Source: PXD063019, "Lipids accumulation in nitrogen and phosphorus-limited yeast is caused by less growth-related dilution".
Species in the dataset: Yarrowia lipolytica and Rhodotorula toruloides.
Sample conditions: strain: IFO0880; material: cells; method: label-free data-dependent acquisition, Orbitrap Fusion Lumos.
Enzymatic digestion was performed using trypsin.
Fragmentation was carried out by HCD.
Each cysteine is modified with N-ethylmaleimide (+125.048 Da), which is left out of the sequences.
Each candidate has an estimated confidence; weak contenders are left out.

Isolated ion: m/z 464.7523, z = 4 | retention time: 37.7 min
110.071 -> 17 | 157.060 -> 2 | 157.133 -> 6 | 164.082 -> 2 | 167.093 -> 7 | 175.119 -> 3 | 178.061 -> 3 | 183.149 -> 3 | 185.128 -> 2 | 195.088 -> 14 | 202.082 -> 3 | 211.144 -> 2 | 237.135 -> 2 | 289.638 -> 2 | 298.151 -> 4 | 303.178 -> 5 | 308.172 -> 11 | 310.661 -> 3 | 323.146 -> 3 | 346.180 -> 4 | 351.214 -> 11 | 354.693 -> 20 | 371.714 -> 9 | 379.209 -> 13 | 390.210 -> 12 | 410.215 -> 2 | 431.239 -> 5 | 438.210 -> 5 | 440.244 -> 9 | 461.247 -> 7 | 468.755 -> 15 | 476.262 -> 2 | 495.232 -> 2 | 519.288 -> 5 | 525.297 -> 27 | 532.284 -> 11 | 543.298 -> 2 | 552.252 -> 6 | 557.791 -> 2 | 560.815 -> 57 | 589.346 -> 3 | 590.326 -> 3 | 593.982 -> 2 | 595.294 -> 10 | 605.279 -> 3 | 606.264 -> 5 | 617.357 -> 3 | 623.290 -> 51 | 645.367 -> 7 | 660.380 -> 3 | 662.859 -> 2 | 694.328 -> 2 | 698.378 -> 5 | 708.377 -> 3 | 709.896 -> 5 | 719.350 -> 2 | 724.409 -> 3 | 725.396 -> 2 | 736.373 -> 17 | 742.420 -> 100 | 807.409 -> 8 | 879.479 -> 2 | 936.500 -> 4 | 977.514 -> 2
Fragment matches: 175.119 is y1 +R; 303.178 is y3 +GA; 390.210 is y4 +S; 461.247 is y5 +A; 532.284 is y6 +A; 645.367 is y7 +L; 742.420 is y8 +P; 371.714 is y8++; 879.479 is y9 +H; 440.244 is y9++; 936.500 is y10 +G; 468.755 is y10++; 525.297 is y11++ +L; 560.815 is y12++ +A; 617.357 is y13++ +I; 709.896 is y16++ +GGA; 519.288 is y17+++ +H; 590.326 is y19+++ +NV; 202.082 is b2 +SN; 438.210 is b4 +VH; 495.232 is b5 +G; 552.252 is b6 +G; 623.290 is b7 +A; 736.373 is b8 +I; 807.409 is b9 +A; 977.514 is b11 +LG; 557.791 is b12++ +H; 662.859 is b14++ +PL; 698.378 is b15++ +A; 724.409 is y8-H2O; 725.396 is y8-NH3; 431.239 is y9-H2O++; 605.279 is b7-H2O; 606.264 is b7-NH3; 719.350 is b8-NH3; 410.215 is a4; 595.294 is a7; 708.377 is a8; 157.133 is AI-CO internal; 167.093 is HG-CO internal; 183.149 is PL-CO internal; 185.128 is AI internal; 195.088 is HG internal; 211.144 is PL internal; 237.135 is VH internal; 308.172 is LGH internal; 323.146 is HGGA internal; 379.209 is ALGH internal; 110.071 is imm H
Putative peptide: SNVHGGAIALGHPLAASGAR
Reliability: 0.99
Calculated monoisotopic mass: 1854.9813 Da
Mass error: -0.6 ppm
Bonds covered: 18 of 19
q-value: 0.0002
Measured neutral mass: 1854.980 Da